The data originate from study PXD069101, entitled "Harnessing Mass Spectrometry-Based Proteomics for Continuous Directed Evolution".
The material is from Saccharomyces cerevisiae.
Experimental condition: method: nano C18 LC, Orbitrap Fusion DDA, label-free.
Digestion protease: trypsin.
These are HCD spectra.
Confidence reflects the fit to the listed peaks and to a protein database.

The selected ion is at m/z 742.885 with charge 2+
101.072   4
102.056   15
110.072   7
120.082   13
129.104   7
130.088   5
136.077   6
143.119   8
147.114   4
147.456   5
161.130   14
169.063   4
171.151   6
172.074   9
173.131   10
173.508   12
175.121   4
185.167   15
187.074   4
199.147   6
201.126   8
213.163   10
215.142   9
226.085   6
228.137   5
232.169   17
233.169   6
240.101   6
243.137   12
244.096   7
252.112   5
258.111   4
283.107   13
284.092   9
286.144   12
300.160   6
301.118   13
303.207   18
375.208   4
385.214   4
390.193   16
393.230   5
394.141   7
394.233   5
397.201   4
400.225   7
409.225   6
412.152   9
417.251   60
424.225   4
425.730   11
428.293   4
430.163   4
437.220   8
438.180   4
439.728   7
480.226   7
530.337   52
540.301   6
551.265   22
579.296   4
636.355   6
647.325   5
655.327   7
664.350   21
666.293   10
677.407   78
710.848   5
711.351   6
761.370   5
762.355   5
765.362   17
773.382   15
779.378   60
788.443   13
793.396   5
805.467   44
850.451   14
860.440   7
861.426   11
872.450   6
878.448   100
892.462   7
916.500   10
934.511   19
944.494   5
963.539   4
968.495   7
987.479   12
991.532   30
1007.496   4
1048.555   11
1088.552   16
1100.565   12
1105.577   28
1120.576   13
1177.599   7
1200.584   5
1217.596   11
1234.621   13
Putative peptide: GDLVLDVGCGVGGPAR
Confidence in the match: probable
Backbone bonds with an ion: 6 of 15
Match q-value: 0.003
Taxon: Saccharomyces cerevisiae
Observed mass: 1483.755 Da
Order not fixed by the main ion series: G1-L3, G8-A15
Marked peaks:
  175.121 y1
  286.144 b3
  385.214 b4
  773.382 y9
  872.450 y10
  987.479 y11
  1100.565 y12